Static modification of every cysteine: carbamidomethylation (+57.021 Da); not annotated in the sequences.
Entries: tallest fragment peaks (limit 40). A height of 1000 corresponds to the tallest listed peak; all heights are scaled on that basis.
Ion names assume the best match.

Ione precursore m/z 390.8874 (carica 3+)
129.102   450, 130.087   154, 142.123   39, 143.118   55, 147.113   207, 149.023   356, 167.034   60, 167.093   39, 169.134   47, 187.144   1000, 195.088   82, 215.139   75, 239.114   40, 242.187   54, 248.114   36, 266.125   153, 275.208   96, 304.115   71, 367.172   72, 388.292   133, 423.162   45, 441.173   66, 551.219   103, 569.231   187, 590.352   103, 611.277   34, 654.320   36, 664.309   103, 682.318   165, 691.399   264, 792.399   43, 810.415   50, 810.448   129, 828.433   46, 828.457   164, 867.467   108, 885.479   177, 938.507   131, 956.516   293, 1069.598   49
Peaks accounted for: 147.113 -> y1 +K; 275.208 -> y2 +K; 388.292 -> y3 +L; 590.352 -> y5 +SD; 691.399 -> y6 +T; 828.457 -> y7 +H; 885.479 -> y8 +G; 956.516 -> y9 +A; 1069.598 -> y10 +L; 215.139 -> b2 +TL; 129.102 -> y1-H2O; 130.087 -> y1-NH3; 810.448 -> y7-H2O; 867.467 -> y8-H2O; 938.507 -> y9-H2O; 187.144 -> a2; 167.093 -> int(GH-CO); 195.088 -> int(GH); 239.114 -> int(HT); 242.187 -> int(LK); 266.125 -> int(AGH); 304.115 -> int(TSD); 367.172 -> int(AGHT); 441.173 -> int(HTSD)
Suggested sequence: TLAGHTSDLKK
Conf.: 0.99
Modifications: none
Chemical formula: C50H87N15O17
Mass error: -0.1 ppm
Explained intensity: 75%
Cleavages seen: 9 of 10
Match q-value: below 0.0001
Protein: Ferritin light chain (Fer2LCH, A0A7E5WUT2)
Protein's organism: Trichoplusia ni
Measured neutral mass: 1169.640 Da
Residues whose order the peaks leave open: S7-D8

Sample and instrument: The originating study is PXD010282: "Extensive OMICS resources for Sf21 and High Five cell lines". The study's record names Spodoptera frugiperda and Trichoplusia ni. Sample details: strain: High Five; material: cells; extract: tryptic peptides, high pH reversed-phase prefractionated; method: MaxQuant Andromeda peak list, HCD FTMS. Digestion: trypsin. The peak lists were processed by MaxQuant, which moves fragments of known charge to their 1+ m/z.